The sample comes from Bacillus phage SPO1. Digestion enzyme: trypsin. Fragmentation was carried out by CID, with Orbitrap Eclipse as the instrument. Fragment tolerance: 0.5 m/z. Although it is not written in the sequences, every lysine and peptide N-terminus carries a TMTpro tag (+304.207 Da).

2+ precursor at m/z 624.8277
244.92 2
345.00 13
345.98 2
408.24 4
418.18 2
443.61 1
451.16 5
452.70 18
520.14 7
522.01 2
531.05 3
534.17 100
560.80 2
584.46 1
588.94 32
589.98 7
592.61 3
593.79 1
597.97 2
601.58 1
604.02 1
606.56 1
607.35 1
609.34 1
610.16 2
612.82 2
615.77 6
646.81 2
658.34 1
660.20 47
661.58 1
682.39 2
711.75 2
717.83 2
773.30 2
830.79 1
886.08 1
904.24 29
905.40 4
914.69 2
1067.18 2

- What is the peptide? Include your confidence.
  ILEPM[+15.9949]YY, probability 95%

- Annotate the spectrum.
  345.00 y2; 588.94 y4; 418.18 b1; 531.05 b2; 660.20 b3; 904.24 b5; 1067.18 b6; 615.77 precursor-H2O++; 589.98 y4 isotope; 905.40 b5 isotope

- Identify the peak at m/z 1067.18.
  m/z: 1067.18 | Ion: b6 | Description: the first 6 residues (ILEPMY), charge 1+

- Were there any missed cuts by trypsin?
  None present.

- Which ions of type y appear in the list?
  y2 and y4.

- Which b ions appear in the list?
  b1, b2, b3, b5 and b6.